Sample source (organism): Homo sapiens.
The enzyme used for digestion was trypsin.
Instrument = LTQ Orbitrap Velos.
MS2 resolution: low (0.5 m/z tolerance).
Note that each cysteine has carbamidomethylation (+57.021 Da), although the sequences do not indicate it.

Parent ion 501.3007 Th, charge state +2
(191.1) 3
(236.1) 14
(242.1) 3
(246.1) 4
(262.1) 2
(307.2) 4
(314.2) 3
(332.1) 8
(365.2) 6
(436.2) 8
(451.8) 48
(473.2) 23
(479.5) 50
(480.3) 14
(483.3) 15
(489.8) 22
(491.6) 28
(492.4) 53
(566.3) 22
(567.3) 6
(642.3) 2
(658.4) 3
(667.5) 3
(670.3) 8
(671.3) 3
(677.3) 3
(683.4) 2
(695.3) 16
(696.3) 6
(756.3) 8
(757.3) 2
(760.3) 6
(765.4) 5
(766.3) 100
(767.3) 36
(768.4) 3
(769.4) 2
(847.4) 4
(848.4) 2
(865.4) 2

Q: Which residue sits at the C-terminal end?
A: Lysine [K].

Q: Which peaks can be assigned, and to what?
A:
mz,ion
236.1,b2
242.1,y2
307.2,b3
436.2,b4
451.8,y9^2
492.4,prec-H2O^2
566.3,y6
567.3,y6+i
677.3,y7-H2O
695.3,y7
696.3,y7+i
760.3,b8
766.3,y8
767.3,y8+i
847.4,b9
848.4,b9+i

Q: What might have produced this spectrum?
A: VK(+8)AEGPGLSK(+8) 99%